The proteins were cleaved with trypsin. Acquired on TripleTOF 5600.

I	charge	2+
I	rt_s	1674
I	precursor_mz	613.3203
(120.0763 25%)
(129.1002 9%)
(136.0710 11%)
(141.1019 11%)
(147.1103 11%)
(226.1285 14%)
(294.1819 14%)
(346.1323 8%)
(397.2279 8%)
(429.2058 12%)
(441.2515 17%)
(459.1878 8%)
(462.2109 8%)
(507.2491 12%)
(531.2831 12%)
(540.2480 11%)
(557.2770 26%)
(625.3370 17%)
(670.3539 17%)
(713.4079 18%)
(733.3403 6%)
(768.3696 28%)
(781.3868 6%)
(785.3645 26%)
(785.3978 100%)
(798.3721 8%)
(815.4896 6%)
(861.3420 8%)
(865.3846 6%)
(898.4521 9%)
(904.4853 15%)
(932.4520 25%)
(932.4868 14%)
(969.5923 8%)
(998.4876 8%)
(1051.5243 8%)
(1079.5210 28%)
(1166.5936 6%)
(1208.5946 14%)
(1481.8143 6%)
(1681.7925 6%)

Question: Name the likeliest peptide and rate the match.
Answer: RNTGQLDFFK (prob. 98%)

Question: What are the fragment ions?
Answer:
m/z 785.3978: b7
m/z 768.3696: b7-NH3
m/z 1079.5210: b9
m/z 557.2770: b5
m/z 932.4520: b8
m/z 441.2515: y3
m/z 670.3539: b6
m/z 294.1819: y2
m/z 147.1103: y1
m/z 540.2480: b5-NH3
m/z 129.1002: y1-H2O
m/z 1051.5243: y9-H2O

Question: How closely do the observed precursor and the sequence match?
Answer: With a calculated m/z of 613.3198, the error comes to +0.8 ppm.

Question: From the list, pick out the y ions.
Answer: y1, y2 and y3.